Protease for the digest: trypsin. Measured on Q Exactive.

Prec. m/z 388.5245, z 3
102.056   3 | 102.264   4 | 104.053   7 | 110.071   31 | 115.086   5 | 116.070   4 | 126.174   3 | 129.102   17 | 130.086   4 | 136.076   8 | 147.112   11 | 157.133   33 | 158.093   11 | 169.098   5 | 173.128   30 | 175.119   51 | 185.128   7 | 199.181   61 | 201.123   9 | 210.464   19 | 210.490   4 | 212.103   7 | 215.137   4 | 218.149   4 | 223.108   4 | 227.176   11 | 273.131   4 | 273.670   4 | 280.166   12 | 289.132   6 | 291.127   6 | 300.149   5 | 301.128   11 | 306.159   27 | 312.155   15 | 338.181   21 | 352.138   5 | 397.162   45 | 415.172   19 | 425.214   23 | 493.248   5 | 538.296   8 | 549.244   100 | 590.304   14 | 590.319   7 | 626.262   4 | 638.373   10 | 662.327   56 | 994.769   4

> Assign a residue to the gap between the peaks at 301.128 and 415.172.
A residue mass of 114.043, that of asparagine (N), matches the observed gap of 114.044.

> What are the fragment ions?
y(1) at 175.119; y(2) at 338.181; y(3) at 425.214; y(4) at 538.296; b(2) at 301.128; b(3) at 415.172; b(5) at 626.262; y(1)-NH3 at 158.093; b(3)-H2O at 397.162; a(2) at 273.131; immonium H at 110.071; immonium Y at 136.076

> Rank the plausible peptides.
- HYNPNLSYR [confident]

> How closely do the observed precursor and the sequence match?
The m/z should be 388.5246 in theory, so the error is -0.2 ppm.

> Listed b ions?
b2, b3 and b5.